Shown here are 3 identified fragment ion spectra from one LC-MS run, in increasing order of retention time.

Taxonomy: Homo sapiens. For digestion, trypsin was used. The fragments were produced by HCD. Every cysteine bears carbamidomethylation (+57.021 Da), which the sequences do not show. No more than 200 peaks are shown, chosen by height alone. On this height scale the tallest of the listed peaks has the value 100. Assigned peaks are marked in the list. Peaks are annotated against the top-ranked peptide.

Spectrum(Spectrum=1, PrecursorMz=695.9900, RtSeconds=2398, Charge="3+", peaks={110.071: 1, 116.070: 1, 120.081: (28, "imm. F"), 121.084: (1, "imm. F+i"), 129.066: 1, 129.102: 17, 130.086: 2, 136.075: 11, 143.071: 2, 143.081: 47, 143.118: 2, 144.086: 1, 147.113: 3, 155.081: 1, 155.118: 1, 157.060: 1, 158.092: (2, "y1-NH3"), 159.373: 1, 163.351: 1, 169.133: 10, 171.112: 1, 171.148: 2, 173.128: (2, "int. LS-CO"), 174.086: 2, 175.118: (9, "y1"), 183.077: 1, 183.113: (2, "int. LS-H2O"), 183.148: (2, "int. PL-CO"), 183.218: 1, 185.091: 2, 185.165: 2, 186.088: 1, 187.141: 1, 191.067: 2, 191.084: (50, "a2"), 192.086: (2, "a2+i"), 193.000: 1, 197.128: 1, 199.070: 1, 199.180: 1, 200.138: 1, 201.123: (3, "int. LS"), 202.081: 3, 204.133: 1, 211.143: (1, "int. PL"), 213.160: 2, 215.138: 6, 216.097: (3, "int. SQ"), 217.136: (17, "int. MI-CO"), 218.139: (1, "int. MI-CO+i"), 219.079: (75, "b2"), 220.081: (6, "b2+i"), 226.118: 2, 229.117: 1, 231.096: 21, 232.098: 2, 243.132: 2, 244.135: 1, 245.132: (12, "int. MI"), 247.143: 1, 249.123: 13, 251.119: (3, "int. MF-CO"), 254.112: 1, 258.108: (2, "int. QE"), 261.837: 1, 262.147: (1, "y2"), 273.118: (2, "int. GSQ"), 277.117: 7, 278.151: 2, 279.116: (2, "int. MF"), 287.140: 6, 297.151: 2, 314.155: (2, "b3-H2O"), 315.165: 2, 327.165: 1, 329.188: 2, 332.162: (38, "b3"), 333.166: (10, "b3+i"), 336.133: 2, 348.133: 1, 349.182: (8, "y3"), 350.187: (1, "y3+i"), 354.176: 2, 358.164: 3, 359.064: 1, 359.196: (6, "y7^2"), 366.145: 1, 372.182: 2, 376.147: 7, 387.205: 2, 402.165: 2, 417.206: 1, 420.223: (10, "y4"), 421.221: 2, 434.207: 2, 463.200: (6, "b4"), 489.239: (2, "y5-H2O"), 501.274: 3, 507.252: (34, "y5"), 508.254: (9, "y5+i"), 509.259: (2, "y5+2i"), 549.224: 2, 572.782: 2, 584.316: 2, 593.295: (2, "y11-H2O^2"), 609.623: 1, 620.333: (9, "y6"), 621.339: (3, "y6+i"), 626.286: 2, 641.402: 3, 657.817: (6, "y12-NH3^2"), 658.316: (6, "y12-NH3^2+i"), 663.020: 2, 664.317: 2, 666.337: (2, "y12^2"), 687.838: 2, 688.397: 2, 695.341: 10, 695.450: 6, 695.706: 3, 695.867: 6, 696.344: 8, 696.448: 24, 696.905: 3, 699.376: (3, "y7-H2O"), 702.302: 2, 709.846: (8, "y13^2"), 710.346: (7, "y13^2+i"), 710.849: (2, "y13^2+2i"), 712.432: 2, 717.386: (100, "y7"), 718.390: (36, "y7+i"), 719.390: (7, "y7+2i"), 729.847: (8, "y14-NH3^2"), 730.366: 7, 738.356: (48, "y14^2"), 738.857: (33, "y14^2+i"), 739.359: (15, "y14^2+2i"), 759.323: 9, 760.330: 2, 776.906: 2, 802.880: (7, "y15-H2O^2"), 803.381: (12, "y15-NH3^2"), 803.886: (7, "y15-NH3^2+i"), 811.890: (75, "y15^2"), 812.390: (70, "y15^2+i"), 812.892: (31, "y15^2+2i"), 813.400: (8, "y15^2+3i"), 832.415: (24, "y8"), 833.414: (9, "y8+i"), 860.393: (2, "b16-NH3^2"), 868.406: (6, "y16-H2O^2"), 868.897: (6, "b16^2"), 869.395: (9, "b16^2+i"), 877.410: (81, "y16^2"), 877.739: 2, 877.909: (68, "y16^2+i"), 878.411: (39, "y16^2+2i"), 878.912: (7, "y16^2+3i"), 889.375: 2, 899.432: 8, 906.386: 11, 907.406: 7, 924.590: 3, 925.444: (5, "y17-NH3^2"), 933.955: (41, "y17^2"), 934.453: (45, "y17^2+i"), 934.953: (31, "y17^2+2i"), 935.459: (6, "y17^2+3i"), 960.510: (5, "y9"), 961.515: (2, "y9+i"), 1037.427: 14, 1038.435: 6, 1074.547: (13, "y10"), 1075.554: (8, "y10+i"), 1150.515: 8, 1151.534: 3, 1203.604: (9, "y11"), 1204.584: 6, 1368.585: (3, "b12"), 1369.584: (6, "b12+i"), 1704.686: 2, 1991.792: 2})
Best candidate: SMIMFGSQENKDPLSASSR picked at isotope +1, 0.90
Share of listed intensity explained: 76% | Protein match: E3 ubiquitin-protein ligase UBR5 (UBR5, O95071) | Residues whose order the peaks leave open: S1-M2

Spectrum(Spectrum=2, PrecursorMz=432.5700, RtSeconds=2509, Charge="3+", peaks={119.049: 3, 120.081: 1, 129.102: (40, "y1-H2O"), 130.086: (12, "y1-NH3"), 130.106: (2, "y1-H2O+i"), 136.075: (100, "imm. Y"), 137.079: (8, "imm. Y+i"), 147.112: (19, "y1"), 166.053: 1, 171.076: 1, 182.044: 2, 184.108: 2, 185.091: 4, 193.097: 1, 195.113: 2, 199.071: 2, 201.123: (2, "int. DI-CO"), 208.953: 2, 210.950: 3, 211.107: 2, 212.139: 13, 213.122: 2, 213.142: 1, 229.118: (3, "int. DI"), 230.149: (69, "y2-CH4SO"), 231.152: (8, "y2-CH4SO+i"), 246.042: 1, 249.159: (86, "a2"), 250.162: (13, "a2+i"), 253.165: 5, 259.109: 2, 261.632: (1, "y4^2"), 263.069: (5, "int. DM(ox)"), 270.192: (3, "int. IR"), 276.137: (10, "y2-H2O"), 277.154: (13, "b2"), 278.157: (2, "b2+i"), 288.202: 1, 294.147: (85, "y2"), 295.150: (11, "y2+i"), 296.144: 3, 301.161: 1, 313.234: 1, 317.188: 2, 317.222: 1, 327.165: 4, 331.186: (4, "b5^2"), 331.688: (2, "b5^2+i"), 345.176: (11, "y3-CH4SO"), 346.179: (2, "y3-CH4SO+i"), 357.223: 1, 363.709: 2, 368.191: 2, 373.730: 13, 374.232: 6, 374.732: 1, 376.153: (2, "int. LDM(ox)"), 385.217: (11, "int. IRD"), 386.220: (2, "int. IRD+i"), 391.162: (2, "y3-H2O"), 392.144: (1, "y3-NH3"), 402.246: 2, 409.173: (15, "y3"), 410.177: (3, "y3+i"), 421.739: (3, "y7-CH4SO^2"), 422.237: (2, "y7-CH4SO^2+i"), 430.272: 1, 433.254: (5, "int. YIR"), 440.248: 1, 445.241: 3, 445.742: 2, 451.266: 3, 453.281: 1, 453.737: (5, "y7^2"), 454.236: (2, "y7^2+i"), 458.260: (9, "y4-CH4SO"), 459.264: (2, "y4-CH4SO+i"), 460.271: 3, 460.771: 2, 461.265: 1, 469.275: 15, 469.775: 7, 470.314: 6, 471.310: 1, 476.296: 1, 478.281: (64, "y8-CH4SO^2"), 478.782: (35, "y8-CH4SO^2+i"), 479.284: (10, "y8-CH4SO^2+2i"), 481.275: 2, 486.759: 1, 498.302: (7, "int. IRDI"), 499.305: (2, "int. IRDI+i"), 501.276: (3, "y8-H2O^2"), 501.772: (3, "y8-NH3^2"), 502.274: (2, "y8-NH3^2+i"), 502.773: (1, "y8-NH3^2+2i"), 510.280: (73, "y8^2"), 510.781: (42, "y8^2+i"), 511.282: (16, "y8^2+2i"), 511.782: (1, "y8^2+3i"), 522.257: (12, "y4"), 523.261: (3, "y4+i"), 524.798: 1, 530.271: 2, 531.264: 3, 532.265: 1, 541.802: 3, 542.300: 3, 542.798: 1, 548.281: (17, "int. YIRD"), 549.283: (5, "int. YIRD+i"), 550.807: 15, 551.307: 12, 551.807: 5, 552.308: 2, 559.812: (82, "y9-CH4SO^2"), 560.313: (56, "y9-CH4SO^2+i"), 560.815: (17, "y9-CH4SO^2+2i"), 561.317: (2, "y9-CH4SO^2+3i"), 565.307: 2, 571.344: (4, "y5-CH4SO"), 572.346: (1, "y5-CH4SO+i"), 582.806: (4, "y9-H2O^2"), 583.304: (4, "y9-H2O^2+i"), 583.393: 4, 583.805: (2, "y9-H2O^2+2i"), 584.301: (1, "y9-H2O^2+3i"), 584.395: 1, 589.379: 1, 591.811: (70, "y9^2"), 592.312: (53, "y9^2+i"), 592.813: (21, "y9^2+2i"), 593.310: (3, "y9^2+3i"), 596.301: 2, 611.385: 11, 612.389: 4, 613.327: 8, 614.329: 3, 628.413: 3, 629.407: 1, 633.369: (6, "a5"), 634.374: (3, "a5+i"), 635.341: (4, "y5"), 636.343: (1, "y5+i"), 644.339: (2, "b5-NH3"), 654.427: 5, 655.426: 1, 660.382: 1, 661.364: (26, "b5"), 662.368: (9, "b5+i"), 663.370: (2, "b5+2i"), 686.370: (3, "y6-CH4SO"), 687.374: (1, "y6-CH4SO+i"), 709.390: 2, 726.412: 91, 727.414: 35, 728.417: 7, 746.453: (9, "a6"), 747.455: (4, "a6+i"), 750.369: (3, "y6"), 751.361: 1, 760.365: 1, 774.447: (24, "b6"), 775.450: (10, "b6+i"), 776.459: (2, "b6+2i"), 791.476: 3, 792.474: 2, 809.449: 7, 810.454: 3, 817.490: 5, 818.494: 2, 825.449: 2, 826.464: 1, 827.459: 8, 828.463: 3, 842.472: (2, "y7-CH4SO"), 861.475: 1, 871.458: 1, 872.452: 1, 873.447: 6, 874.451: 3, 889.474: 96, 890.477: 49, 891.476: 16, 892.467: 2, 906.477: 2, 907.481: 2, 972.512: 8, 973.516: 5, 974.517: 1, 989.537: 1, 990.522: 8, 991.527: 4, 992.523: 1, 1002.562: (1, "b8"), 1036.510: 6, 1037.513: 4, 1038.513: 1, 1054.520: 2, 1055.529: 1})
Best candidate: LYIRDILDM(ox)K, 0.99
Share of listed intensity explained: 67% | Protein match: CST complex subunit STN1 (STN1, Q9H668) | Residues whose order the peaks leave open: none

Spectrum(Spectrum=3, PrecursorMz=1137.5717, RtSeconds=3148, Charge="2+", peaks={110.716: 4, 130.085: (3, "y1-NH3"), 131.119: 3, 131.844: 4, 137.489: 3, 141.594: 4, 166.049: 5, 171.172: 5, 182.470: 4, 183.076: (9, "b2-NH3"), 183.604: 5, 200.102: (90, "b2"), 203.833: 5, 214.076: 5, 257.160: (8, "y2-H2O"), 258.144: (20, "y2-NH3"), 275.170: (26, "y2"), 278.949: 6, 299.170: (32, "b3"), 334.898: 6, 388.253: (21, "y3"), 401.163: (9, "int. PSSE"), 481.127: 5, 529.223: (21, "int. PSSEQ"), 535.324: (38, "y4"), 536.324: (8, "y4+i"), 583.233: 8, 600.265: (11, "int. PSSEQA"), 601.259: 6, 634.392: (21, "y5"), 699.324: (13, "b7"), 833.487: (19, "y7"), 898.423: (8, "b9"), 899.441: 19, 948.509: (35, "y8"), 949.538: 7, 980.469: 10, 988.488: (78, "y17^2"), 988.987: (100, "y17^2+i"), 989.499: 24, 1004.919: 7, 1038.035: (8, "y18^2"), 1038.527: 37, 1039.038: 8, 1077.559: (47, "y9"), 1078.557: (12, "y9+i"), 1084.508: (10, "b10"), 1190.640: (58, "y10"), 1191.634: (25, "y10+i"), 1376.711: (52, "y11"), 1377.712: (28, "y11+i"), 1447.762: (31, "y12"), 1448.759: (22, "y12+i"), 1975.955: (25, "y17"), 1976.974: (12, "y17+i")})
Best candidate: AQVPSSEQAWLEDAQVFIQK, 0.99
Share of listed intensity explained: 83% | Protein match: CST complex subunit CTC1 (CTC1, Q2NKJ3) | Residues whose order the peaks leave open: A1-Q2, P4-E7, A14-Q15, Q19-K20